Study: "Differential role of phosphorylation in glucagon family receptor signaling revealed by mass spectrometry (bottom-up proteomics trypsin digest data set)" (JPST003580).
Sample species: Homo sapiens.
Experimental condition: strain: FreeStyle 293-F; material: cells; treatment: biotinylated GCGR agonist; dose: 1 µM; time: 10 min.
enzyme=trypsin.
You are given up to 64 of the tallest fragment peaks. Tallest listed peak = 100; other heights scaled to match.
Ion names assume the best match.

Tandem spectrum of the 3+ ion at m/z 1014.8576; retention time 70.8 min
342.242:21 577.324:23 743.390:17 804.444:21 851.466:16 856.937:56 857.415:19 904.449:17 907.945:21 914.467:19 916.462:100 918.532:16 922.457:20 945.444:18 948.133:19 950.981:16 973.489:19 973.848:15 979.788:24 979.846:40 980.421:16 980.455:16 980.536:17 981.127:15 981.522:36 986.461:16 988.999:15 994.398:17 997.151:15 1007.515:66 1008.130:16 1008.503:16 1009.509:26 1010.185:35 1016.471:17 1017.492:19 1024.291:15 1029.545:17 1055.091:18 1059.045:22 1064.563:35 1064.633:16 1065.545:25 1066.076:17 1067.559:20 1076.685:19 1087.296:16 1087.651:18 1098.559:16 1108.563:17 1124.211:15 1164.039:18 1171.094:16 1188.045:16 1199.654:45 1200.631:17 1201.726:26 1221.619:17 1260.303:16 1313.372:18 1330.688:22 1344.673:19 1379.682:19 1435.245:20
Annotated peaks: 743.390 = b14(2+) | 856.937 = b16(2+) | 916.462 = y8 | 922.457 = b17(2+) | 950.981 = b18(2+) | 1007.515 = b19(2+) | 1016.471 = b9 | 1029.545 = y9 | 1098.559 = b21-H2O(2+) | 1199.654 = y11 | 1221.619 = b23(2+) | 1330.688 = y12
Peptide call: HVDAH[Carbamidomethyl]ATLNDGVVVQVMGLLSNNNQALR
How sure: very low
Runners-up: H[Carbamidomethyl]VDAHATLNDGVVVQVMGLLSNNNQALR (very low); [Carbamidomethyl]-HVDAHATLNDGVVVQVMGLLSNNNQALR (very low)